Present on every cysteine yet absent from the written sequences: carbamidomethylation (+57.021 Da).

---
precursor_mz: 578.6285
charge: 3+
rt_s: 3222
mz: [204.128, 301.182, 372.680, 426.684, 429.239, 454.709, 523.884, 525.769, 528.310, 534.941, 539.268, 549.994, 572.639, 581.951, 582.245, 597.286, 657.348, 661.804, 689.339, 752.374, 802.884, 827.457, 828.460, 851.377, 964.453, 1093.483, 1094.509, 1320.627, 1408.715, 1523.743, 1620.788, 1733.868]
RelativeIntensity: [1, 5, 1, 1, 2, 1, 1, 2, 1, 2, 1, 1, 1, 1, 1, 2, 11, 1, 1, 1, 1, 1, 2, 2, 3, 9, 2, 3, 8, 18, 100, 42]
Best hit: LPDFRDYGIEVQPGK
Certainty: 99%
Monoisotopic mass: 1732.8784 Da; Precursor mass error: -8.5 ppm; Share of listed intensity explained: 85%; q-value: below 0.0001; Measured neutral mass: 1732.864 Da
Peaks accounted for: 301.182: y3+, 372.680: b6++, 429.239: y4+, 528.310: y5+, 539.268: b9++, 572.639: prec-H2O+++, 657.348: y6+, 827.457: y8+, 964.453: b8+, 1408.715: y12+, 1523.743: y13+, 1620.788: y14+, 1733.868: prec+

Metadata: Protein digestion was performed with trypsin.